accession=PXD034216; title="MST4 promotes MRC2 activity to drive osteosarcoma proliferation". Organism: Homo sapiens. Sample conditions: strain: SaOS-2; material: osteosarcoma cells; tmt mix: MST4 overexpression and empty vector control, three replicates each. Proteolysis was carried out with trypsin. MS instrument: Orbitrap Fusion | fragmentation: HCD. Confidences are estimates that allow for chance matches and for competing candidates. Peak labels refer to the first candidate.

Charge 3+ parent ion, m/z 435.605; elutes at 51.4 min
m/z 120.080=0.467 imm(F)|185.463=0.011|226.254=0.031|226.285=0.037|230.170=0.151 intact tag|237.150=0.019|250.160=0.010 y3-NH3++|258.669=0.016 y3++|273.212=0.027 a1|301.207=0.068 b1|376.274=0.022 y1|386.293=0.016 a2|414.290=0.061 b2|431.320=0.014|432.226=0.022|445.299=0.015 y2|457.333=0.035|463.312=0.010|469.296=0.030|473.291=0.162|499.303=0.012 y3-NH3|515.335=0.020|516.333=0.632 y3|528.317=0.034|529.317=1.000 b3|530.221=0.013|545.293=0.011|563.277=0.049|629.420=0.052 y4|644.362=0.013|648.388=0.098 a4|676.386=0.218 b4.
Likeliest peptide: (tmt)-ALDFIAS(-h2o)K(tmt) (highly likely)
Chemical formula: C56[13C]8H103N11[15N]2O15
Theoretical neutral mass: 1303.7906 Da
Matched intensity: 85%
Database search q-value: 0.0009
Neutral mass: 1303.793 Da